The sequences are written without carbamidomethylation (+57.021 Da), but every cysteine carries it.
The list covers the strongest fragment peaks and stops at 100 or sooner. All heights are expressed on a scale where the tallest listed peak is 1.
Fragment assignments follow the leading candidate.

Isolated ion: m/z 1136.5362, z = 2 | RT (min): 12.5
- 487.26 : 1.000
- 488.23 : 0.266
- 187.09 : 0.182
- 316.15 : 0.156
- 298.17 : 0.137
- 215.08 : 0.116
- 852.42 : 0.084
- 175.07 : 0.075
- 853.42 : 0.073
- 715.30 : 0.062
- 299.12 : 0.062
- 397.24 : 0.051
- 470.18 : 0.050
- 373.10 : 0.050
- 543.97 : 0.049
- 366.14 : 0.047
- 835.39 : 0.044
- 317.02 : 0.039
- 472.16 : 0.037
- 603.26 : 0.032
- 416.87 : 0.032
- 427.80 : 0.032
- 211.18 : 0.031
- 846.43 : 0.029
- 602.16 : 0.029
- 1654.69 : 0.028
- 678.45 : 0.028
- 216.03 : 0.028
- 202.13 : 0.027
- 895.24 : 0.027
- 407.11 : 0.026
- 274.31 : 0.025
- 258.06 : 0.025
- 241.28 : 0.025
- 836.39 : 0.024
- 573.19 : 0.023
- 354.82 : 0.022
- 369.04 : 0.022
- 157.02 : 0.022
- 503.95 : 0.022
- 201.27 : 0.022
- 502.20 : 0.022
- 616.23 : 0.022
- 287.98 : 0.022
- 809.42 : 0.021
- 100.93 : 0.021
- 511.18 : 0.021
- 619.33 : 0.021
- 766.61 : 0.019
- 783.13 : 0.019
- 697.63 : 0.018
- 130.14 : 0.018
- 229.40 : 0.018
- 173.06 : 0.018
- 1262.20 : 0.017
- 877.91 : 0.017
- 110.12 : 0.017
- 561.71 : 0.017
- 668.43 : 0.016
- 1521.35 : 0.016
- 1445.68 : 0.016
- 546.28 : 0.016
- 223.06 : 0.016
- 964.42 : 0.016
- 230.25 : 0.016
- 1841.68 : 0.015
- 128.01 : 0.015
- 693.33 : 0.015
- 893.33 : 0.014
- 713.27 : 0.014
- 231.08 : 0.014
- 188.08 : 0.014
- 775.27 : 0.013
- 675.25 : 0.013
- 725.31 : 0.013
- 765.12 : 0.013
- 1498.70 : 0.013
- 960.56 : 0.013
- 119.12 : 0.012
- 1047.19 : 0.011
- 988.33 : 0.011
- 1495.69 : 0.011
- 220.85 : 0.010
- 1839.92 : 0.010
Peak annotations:
* 487.26 = y4
* 488.23 = y4 isotope
* 187.09 = a2
* 316.15 = b3
* 298.17 = b3-H2O
* 215.08 = b2
* 852.42 = y7
* 175.07 = y1
* 715.30 = y6
* 397.24 = b4-H2O
* 470.18 = y4-NH3
* 373.10 = y3-NH3
* 835.39 = y7-NH3
* 472.16 = b5
* 602.16 = y5
* 836.39 = y7-NH3 isotope
* 157.02 = y1-H2O
* 287.98 = a3
* 619.33 = b6
Proposed peptide: DVTVGFTQEEWQHLDPSQR
ID confidence: 99%
Alternatives: none in contention
Molecular formula: C99H146N28O34; Explained intensity: 63%; Backbone bonds with an ion: 9 of 18; Residues whose order the peaks leave open: D1-V2, V4-G5, T7-Q12, P16-Q18

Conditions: Cleaved with trypsin. Note that the instrument was Orbitrap Fusion Lumos. Fragments were measured at unit resolution, so match them within 0.5 m/z.